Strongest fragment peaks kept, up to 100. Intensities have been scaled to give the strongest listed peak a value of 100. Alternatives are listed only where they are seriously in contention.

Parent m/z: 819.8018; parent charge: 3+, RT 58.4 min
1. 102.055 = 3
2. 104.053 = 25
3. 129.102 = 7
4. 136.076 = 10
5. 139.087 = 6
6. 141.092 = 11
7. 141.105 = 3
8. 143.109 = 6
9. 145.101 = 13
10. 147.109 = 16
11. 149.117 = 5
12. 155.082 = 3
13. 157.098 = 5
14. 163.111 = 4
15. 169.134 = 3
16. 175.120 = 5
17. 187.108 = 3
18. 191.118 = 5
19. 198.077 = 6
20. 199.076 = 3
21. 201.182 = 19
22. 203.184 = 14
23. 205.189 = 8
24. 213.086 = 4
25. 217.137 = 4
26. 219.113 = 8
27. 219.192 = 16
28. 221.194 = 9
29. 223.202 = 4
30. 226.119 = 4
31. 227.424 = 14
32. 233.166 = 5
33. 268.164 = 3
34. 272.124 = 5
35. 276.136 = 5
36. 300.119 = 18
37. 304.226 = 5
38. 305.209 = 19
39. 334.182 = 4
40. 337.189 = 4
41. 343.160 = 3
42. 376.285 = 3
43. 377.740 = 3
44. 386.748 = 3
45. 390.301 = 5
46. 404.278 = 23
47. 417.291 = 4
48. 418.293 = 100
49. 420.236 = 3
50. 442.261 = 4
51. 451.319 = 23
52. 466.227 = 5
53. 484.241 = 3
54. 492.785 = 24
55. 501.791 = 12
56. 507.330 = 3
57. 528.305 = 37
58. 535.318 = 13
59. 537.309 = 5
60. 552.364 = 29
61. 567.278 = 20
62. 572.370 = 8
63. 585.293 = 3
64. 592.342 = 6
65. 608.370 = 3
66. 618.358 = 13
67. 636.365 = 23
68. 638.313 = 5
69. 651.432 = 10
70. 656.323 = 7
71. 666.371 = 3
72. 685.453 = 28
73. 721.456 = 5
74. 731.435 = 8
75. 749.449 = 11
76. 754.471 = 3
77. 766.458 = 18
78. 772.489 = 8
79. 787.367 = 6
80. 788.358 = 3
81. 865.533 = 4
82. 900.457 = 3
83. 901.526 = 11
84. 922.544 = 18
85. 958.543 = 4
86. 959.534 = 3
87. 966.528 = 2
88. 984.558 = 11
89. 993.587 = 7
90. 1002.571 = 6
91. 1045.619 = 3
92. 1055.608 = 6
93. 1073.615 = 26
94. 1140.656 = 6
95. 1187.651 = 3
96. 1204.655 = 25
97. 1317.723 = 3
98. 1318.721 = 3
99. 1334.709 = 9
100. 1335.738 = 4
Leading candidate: [iTRAQ8plex]-LPGISETAMIFAGVDVTK[iTRAQ8plex] - 99%
Modifications: an iTRAQ 8-plex tag on the N-terminus and an iTRAQ 8-plex tag on K18
Chemical formula: C97[13C]14H185N25[15N]2O32S
Calculated monoisotopic mass: 2456.3810 Da
Mass error: +1.0 ppm
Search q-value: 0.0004
Observed mass: 2456.384 Da
Fragment matches: imm E 102.055; imm M 104.053; int GV-CO 129.102; int PG 155.082; int GV 157.098; int FA-CO 191.118; int FA 219.113; int PGI 268.164; int GVD 272.124; int FAG 276.136; tag ion 305.209; int AGVD 343.160; a1 390.301; b1 418.293; y1 451.319; int PGISE 484.241; y2 552.364; b3 572.370; y9-H2O++ 618.358; y3 651.432; b4 685.453; y4-NH3 749.449; b5-H2O 754.471; y4 766.458; b5 772.489; y5 865.533; b6 901.526; y6 922.544; b7-H2O 984.558; y7 993.587; b7 1002.571; a8 1045.619; b8-H2O 1055.608; b8 1073.615; y8 1140.656; b9 1204.655; b10 1317.723; b10 isotope 1318.721

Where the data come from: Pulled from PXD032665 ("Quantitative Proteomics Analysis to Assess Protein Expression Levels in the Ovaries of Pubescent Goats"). This one is from Capra hircus. The sample: strain: Anhui white goat; material: ovary; itraq mix: prepubertal and pubertal ovaries. Peptides were generated by digestion with trypsin. Which instrument? Q Exactive HF.